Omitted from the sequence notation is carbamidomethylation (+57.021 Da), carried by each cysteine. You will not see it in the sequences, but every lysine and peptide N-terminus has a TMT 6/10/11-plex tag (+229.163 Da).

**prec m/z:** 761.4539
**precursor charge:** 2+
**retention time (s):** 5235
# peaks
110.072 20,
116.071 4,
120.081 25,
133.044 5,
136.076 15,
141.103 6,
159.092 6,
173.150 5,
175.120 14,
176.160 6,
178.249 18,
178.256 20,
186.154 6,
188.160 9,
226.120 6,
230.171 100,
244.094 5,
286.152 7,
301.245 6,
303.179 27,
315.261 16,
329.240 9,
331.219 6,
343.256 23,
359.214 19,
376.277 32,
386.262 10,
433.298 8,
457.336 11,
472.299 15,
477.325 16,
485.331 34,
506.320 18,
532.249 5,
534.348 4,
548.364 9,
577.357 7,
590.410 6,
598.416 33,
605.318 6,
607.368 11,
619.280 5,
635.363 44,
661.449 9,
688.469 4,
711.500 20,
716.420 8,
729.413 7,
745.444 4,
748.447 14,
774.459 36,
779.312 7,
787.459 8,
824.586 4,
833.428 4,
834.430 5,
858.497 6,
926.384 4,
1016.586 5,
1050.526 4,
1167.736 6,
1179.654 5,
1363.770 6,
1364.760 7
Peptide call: IYEIPEATK
Confidence: secure, 99%
Elemental formula: C65[13C]8H118N12[15N]2O20; Calculated mass: 1520.8856 Da; Precursor mass error: +5.0 ppm; Share of listed intensity explained: 41%
Fragment annotation: {"376.277": "y1", "477.325": "y2", "548.364": "y3", "774.459": "y5", "1016.586": "y7", "1179.654": "y8", "343.256": "b1", "506.320": "b2", "635.363": "b3", "748.447": "b4", "315.261": "a1", "607.368": "a3", "136.076": "imm(Y)", "230.171": "tag ion"}
Likely interfering peptide: VGVIILTGANHGQGQDQEAFCSGGDQR [z=4] - y1 175.120, y2 303.179, b2 386.262, b3 485.331, y5 532.249, b4 598.416, y6 619.280, b5 711.500, y7 779.312, b6 824.586, y8 926.384, b10 1167.736

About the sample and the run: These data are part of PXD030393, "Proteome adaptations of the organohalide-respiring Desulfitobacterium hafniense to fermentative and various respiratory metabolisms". The sample was taken from Desulfitobacterium hafniense DCB-2. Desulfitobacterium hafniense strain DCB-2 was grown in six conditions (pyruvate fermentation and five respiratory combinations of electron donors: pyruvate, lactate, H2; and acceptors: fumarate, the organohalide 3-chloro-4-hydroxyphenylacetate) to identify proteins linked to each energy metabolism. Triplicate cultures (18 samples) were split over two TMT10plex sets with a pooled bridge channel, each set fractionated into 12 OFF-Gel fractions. Sample conditions: strain: DCB-2; material: cells; extract: OFF-Gel peptide fraction; fraction: 02. Digestion of the proteins employed trypsin. Spectra from Orbitrap Fusion Lumos, fragmentation method HCD.